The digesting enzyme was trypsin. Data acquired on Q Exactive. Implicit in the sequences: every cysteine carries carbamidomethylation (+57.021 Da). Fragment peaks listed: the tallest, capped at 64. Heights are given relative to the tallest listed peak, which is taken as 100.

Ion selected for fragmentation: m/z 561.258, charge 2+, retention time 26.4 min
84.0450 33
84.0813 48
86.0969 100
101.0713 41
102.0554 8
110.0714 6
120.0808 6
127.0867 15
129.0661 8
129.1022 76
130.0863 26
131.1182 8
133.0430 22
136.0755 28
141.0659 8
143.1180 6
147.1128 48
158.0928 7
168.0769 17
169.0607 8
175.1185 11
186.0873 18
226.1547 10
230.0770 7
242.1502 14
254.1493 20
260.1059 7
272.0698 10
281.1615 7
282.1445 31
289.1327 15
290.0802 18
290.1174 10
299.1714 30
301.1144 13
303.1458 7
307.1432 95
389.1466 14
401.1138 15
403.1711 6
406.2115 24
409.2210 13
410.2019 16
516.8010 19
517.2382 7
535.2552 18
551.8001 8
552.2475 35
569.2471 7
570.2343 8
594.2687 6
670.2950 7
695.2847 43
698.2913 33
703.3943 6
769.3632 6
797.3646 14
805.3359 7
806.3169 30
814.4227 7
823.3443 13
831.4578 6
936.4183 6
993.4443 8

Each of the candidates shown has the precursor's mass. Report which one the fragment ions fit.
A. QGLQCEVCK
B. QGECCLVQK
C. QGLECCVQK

A - QGLQCEVCK. Looking at matched b and y ions, we get 10 for A, 4 for B and 6 for C.

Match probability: 0.99
Fragment ions: 147.11: y1 | 307.14: y2 | 406.21: y3 | 535.26: y4 | 695.28: y5 | 823.34: y6 | 936.42: y7 | 993.44: y8 | 186.09: b2 | 299.17: b3 | 129.10: y1-H2O | 130.09: y1-NH3 | 289.13: y2-H2O | 290.12: y2-NH3 | 517.24: y4-H2O | 805.34: y6-H2O | 806.32: y6-NH3 | 403.17: y6-H2O^2+ | 168.08: b2-H2O | 169.06: b2-NH3 | 281.16: b3-H2O | 282.14: b3-NH3 | 409.22: b4-H2O | 410.20: b4-NH3 | 569.25: b5-H2O | 570.23: b5-NH3 | 698.29: b6-H2O | 797.36: b7-H2O | 101.07: a1 | 158.09: a2 | 552.25: prec-H2O^2+ | 242.15: int(LQ) | 260.11: int(VC) | 272.07: int(CE-H2O) | 290.08: int(CE) | 389.15: int(CEV) | 84.05: E-H2O immonium | 84.08: K-NH3 immonium | 86.10: L/I immonium | 102.06: E immonium | 133.04: C(cam) immonium